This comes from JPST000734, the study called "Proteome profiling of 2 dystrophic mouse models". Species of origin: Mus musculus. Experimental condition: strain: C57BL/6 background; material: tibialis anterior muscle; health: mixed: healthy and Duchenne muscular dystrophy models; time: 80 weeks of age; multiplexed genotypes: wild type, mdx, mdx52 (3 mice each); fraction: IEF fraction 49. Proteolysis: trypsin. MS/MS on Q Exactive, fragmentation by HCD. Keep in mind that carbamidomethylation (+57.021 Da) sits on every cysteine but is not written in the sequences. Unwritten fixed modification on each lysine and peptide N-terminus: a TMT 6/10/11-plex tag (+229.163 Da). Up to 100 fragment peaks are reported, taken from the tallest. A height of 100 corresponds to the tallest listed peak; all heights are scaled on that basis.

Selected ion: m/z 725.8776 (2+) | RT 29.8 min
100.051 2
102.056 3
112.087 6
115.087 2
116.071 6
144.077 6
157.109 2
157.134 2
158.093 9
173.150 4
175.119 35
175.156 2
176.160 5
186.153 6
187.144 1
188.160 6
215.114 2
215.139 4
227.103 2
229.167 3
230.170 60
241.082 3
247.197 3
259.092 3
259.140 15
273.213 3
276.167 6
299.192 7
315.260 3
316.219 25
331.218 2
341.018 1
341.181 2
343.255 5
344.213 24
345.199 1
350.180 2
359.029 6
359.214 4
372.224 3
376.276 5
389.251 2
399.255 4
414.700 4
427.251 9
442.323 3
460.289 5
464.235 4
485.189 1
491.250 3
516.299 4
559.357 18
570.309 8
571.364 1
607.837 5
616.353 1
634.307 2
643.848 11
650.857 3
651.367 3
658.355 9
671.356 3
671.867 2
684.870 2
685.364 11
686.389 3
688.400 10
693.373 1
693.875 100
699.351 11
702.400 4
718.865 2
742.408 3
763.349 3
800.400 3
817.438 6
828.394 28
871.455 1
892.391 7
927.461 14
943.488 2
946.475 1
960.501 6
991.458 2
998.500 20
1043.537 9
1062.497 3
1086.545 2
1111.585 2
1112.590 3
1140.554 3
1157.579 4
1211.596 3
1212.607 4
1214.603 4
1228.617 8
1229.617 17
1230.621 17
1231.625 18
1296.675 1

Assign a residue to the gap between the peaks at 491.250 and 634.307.
Gap 143.057: glutamate (E) with methylation, residue mass 143.058.

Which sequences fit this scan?
  NM[Oxidation]E[Methyl]EEVAITR (90%)

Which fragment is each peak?
102.056 imm E
112.087 imm R-NH3
157.109 y1-H2O
158.093 y1-NH3
175.119 y1
230.170 tag ion
259.140 y2-NH3
276.167 y2
316.219 a1
344.213 b1
372.224 y3-NH3
389.251 y3
427.251 b2-CH4SO
460.289 y4
491.250 b2
559.357 y5
570.309 b3-CH4SO
634.307 b3
688.400 y6
693.875 parent-CH4SO++
699.351 b4-CH4SO
763.349 b4
817.438 y7
828.394 b5-CH4SO
892.391 b5
927.461 b6-CH4SO
960.501 y8
991.458 b6
998.500 b7-CH4SO
1043.537 y9-CH4SO
1062.497 b7
1111.585 b8-CH4SO
1157.579 b8-H2O

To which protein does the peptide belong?
2-oxoglutarate dehydrogenase complex component E1 (Ogdh, Q60597), residues 920 to 929.

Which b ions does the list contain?
b1, b2, b3, b4, b5, b6 and b7.

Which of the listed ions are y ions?
y1, y2, y3, y4, y5, y6, y7 and y8.

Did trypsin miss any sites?
No.